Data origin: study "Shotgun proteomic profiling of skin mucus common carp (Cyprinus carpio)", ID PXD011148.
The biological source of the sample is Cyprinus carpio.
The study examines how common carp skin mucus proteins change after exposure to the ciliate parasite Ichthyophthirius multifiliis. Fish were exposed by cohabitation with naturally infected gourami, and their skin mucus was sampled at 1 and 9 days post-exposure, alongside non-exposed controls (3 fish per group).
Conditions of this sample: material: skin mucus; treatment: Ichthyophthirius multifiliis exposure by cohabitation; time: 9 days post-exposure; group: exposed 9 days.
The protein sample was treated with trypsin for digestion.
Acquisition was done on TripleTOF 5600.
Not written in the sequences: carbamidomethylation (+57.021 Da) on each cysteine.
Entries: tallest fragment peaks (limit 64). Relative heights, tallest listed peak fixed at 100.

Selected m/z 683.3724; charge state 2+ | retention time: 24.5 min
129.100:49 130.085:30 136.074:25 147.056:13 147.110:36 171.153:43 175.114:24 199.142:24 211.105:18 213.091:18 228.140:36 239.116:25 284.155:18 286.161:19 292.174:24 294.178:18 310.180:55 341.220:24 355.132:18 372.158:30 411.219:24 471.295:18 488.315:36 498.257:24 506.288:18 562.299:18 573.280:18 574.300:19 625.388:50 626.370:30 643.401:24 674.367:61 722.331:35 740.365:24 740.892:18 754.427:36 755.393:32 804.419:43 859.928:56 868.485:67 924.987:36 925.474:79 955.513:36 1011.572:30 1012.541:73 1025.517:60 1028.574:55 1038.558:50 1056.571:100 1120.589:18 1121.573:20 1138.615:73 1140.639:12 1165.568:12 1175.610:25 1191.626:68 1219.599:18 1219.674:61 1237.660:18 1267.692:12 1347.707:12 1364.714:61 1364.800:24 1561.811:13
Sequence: VQLEREISTYK
Confidence: near certain
Formula: C60H100N16O20
Calculated monoisotopic mass: 1364.7300 Da
Error: +0.2 ppm
Backbone bonds with an ion: 8 of 10
Measured neutral mass: 1364.730 Da
Stretches of unproven order: V1-Q2, E4-R5
Fragment assignments: {"130.085": "y1-NH3", "136.074": "immonium Y", "147.110": "y1", "211.105": "b2-NH3", "310.180": "y2", "341.220": "b3", "411.219": "y3", "498.257": "y4", "626.370": "b5", "674.367": "precursor-H2O(2+)", "755.393": "b6", "868.485": "b7", "955.513": "b8", "1025.517": "y8", "1028.574": "a9", "1038.558": "b9-H2O", "1056.571": "b9", "1120.589": "y9-H2O", "1121.573": "y9-NH3", "1138.615": "y9"}